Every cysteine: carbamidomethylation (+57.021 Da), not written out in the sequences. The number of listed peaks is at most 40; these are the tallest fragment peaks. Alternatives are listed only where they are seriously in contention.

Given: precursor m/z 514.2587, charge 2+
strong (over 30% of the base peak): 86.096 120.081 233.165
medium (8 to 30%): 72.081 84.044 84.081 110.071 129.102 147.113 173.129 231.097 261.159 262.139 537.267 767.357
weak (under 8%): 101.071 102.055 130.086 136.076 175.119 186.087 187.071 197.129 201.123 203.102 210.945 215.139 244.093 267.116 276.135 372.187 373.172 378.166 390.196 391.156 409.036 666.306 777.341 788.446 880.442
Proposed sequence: FLTEFQDK - 99%
Elemental formula: C48H70N10O15
Theoretical neutral mass: 1026.5022 Da
Error: +0.6 ppm
Share of listed intensity explained: 85%
Source protein: Serine protease HTRA3 (HTRA3, P83110)
Protein's organism: Homo sapiens
Order not shown by the fragments: none
Fragment assignments:
- imm. E-H2O, 84.044
- imm. K-NH3, 84.081
- imm. L/I, 86.096
- imm. Q, 101.071
- imm. E, 102.055
- imm. F, 120.081
- y1-H2O, 129.102
- y1-NH3, 130.086
- y1, 147.113
- int(LT-H2O), 197.129
- int(TE-CO), 203.102
- int(LT), 215.139
- int(TE), 231.097
- a2, 233.165
- int(QD), 244.093
- b2, 261.159
- y2, 262.139
- int(FQ), 276.135
- y3-H2O, 372.187
- y3-NH3, 373.172
- int(TEF), 378.166
- y3, 390.196
- y4, 537.267
- y5, 666.306
- y6, 767.357
- y7, 880.442

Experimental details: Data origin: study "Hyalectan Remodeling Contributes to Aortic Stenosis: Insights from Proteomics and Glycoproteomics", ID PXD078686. Sample species: Homo sapiens. Conditions of this sample: material: aortic valve leaflet; extract: 4 M guanidine hydrochloride extract (core matrisome), deglycosylated. Digestion was done with trypsin. MS/MS on Q Exactive HF, fragmentation by HCD.